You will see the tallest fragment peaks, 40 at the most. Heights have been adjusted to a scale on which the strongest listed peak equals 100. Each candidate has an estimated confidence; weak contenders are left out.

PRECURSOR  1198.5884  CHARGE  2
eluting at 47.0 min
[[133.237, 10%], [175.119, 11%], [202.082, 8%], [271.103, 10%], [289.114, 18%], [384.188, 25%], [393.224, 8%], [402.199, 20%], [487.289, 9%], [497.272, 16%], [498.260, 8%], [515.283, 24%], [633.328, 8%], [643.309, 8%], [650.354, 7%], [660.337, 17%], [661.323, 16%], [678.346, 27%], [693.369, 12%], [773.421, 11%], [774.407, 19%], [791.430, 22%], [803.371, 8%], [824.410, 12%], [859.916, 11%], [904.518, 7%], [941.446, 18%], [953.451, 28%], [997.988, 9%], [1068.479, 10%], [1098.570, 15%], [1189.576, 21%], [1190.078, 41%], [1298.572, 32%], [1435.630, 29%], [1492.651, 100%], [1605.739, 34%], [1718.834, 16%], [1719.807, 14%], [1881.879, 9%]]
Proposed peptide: SNSLLYLIGHTEDEMGGSVFAR [0.99]
Modifications: none | Chemical formula: C104H162N28O35S | Mass error: +6.0 ppm | Share of listed intensity explained: 90% | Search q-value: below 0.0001 | Measured neutral mass: 2395.162 Da
What each peak is: {"y1": 175.12, "b2": 202.08, "b3-H2O": 271.10, "b3": 289.11, "b4-H2O": 384.19, "y3": 393.22, "b4": 402.20, "a5": 487.29, "b5-H2O": 497.27, "b5-NH3": 498.26, "b5": 515.28, "a6": 650.35, "b6-H2O": 660.34, "b6-NH3": 661.32, "b6": 678.35, "y7": 693.37, "b7-H2O": 773.42, "b7-NH3": 774.41, "b7": 791.43, "y15++": 803.37, "y8": 824.41, "y16++": 859.92, "b8": 904.52, "y17++": 941.45, "y9": 953.45, "y18++": 997.99, "y10": 1068.48, "parent-H2O++": 1189.58, "parent-NH3++": 1190.08, "y12": 1298.57, "y13": 1435.63, "y14": 1492.65, "y15": 1605.74, "y17": 1881.88}

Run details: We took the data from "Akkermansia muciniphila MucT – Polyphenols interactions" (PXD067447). Species of origin: Akkermansia muciniphila ATCC BAA-835. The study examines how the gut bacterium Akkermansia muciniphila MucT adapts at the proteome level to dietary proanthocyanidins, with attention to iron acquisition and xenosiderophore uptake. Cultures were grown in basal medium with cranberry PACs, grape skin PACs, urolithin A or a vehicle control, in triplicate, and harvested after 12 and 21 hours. Sample details: strain: MucT (ATCC BAA-835); material: cells; medium: basal medium; treatment: vehicle control; time: 21 h. The digestion used trypsin. Which instrument and fragmentation? Orbitrap Exploris 480 and HCD.